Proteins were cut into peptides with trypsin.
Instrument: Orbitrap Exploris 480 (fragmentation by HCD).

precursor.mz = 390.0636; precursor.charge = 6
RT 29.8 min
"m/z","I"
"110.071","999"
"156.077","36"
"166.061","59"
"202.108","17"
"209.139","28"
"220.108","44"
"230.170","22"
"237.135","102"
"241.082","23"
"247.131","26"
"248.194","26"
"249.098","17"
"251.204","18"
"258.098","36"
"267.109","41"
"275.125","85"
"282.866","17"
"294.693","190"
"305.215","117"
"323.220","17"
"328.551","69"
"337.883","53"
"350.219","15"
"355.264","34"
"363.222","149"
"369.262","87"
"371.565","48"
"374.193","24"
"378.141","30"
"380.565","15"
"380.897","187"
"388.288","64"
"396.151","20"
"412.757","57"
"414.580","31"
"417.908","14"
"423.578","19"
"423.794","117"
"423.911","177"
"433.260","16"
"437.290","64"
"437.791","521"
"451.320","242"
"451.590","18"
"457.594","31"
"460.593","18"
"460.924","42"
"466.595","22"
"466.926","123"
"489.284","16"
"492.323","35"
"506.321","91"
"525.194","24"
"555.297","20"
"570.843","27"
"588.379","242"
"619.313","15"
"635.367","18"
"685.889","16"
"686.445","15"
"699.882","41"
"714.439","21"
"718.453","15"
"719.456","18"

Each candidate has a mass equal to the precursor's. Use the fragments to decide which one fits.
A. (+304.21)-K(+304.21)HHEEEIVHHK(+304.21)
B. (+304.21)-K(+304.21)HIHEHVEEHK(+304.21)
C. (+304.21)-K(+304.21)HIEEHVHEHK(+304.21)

A, namely (+304.21)-K(+304.21)HHEEEIVHHK(+304.21). Matched b and y fragment ions: 15 for A, 5 for B and 5 for C.

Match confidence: very high, 99%
Peak labels: 451.320 -> y1 | 588.379 -> y2 | 294.693 -> y2 2+ | 363.222 -> y3 2+ | 412.757 -> y4 2+ | 369.262 -> b1 2+ | 437.791 -> b2 2+ | 506.321 -> b3 2+ | 337.883 -> b3 3+ | 570.843 -> b4 2+ | 380.897 -> b4 3+ | 635.367 -> b5 2+ | 423.911 -> b5 3+ | 699.882 -> b6 2+ | 466.926 -> b6 3+ | 209.139 -> int. VH-CO | 237.135 -> int. VH | 247.131 -> int. HH-CO | 249.098 -> int. HE-H2O | 267.109 -> int. HE | 275.125 -> int. HH | 350.219 -> int. IVH | 374.193 -> int. VHH | 378.141 -> int. HEE-H2O | 396.151 -> int. HEE | 525.194 -> int. HEEE | 110.071 -> H immonium | 305.215 -> whole tag